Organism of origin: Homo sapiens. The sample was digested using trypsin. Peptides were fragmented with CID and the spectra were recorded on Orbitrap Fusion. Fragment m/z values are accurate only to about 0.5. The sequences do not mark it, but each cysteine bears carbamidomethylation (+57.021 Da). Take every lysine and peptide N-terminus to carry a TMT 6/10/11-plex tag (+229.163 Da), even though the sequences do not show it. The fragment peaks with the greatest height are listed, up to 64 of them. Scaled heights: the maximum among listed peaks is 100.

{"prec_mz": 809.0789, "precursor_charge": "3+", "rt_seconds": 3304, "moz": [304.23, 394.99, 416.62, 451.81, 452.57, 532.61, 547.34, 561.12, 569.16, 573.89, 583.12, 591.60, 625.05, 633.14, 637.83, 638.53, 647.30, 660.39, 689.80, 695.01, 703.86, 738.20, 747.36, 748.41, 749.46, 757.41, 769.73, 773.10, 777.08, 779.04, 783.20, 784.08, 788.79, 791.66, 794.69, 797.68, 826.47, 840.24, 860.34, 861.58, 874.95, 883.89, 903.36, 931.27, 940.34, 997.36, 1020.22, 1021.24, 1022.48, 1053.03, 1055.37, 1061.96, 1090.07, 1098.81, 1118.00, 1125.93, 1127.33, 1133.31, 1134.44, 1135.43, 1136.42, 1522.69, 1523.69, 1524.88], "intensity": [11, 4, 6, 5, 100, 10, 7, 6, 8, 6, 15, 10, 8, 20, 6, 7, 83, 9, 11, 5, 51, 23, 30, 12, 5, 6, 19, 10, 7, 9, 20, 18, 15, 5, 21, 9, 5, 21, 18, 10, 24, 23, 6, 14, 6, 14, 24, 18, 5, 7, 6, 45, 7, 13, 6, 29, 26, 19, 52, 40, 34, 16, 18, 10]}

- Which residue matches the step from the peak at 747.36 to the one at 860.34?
  Spacing 112.98 -> leucine or isoleucine (L/I), residue mass 113.08.

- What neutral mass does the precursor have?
  A neutral mass of 2424.215 Da follows from (m/z − 1.00728) × 3.

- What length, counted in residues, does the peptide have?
  Length: 16 residues.

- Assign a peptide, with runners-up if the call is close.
  SKNDCTQLCLSLNEER [99%]

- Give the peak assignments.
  [(304.23, "y2 +ER"), (547.34, "y4 +NE"), (660.39, "y5 +L"), (747.36, "y6 +S"), (860.34, "y7 +L"), (1020.22, "y8 +C"), (1133.31, "y9 +L"), (1522.69, "y12 +CTQ"), (1055.37, "y15^2 +KND"), (394.99, "b3^2 +SKN"), (903.36, "b4 +D"), (452.57, "b4^2"), (532.61, "b5^2 +C"), (583.12, "b6^2 +T"), (647.30, "b7^2 +Q"), (783.20, "b9^2 +LC"), (840.24, "b10^2 +L"), (883.89, "b11^2 +S"), (940.34, "b12^2 +L"), (997.36, "b13^2 +N"), (1061.96, "b14^2 +E"), (1125.93, "b15^2 +E"), (703.86, "y15^3 or b8^2"), (748.41, "y6+i"), (1021.24, "y8+i"), (1523.69, "y12+i")]